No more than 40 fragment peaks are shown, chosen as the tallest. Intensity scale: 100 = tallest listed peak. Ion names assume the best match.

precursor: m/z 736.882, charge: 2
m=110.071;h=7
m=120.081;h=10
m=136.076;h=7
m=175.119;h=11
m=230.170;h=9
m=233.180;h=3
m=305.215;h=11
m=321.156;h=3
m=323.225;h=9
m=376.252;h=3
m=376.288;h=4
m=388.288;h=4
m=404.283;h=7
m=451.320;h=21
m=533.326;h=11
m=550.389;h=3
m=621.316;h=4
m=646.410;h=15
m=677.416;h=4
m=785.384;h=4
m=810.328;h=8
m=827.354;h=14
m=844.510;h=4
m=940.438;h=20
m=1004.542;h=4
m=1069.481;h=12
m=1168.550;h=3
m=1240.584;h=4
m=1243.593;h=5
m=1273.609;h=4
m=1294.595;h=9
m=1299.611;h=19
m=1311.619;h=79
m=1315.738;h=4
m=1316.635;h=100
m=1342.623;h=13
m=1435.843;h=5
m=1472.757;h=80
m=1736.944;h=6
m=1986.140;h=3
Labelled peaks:
| m/z | ion |
|---|---|
| 1472.757 | precursor |
| 940.438 | y7 |
| 646.410 | b3 |
| 827.354 | y6 |
| 1069.481 | y8 |
| 305.215 | whole tag |
| 533.326 | b2 |
| 175.119 | y1 |
| 810.328 | y6-NH3 |
| 136.076 | imm. Y |
| 404.283 | b1 |
| 376.288 | a1 |
| 1004.542 | b6 |
| 844.510 | b5 |
| 321.156 | y2-NH3 |
Candidates:
* [TMTpro]-VELPTC[Carbamidomethyl]MYR (99%)
Formula: C58[13C]7H106N14[15N]2O18S2
Calculated monoisotopic mass: 1471.7488 Da
Backbone bonds with an ion: 6 of 8
Order taken from the database: P4-T5, M7-Y8

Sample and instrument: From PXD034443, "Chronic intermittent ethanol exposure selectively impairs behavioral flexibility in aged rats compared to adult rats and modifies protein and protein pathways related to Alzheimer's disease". Species of origin: Rattus norvegicus. Enzyme: trypsin. Tandem mass spectra were obtained on Q Exactive HF.